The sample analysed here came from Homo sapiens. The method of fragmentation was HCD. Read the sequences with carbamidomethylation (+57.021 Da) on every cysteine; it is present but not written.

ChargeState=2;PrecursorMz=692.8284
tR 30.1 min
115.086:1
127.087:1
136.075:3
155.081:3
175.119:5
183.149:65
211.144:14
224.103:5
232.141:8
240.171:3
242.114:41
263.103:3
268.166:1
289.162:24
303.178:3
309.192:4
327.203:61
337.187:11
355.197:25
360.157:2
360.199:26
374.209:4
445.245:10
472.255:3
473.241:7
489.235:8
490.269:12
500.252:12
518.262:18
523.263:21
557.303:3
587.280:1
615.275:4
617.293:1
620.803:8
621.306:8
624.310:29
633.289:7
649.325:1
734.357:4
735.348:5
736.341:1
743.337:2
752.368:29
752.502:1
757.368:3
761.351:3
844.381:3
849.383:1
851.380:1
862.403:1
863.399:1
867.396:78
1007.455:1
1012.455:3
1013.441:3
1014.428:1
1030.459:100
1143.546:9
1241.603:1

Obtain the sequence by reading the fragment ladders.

The 2+ precursor ion, m/z 692.8284, has neutral mass 1383.642 Da.

From the C-terminus, the y series, with water plus one proton (19.018) as its origin:
y1 175.119: +156.101 = R
y2 232.141: +57.022 = G
y3 289.162: +57.021 = G
y4 360.199: +71.037 = A
y5 523.263: +163.064 = Y
y6 624.310: +101.047 = T
y7 752.368: +128.058 = Q
y8 867.396: +115.028 = D
y9 1030.459: +163.063 = Y
y10 1143.546: +113.087 = L/I
Spacing between the final y ion and MH+: 241.10 = an unassigned stretch

b ions: N-terminus first, starting mass one proton (1.007):
b? 242.114: +241.107 = an unassigned stretch
b? 355.197: +113.083 = L/I
b? 518.262: +163.065 = Y
b? 633.289: +115.027 = D
b? 761.351: +128.062 = Q
b? 862.403: +101.052 = T

Sequence with mass gaps: [241.107]LYDQTYAGGR. Leu and Ile weigh the same, so both are written L.

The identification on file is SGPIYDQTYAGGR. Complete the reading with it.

241.107 = SGP (calculated 241.106)
Total: 1383.642 Da calculated, 1383.642 Da from the precursor.

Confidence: secure, 99%
Identified fragments: internal-GP-CO (127.087), immonium Y (136.075), internal-GP (155.081), y1+ (175.119), internal-PI-CO (183.149), internal-PI (211.144), b3-H2O+ (224.103), y2+ (232.141), b3+ (242.114), internal-GPI (268.166), y3+ (289.162), a4+ (327.203), b4-H2O+ (337.187), b4+ (355.197), y4+ (360.199), internal-PIY (374.209), internal-PIYD (489.235), a5+ (490.269), b5-H2O+ (500.252), b5+ (518.262), y5+ (523.263), b6-H2O+ (615.275), internal-PIYDQ (617.293), y11++ (620.803), y11++ isotope (621.306), y6+ (624.310), b6+ (633.289), y7-H2O+ (734.357), y7-NH3+ (735.348), b7-H2O+ (743.337), y7+ (752.368), b7+ (761.351), b8-H2O+ (844.381), y8-H2O+ (849.383), b8+ (862.403), y8+ (867.396), b9-H2O+ (1007.455), y9-H2O+ (1012.455), y9-NH3+ (1013.441), y9+ (1030.459), y10+ (1143.546)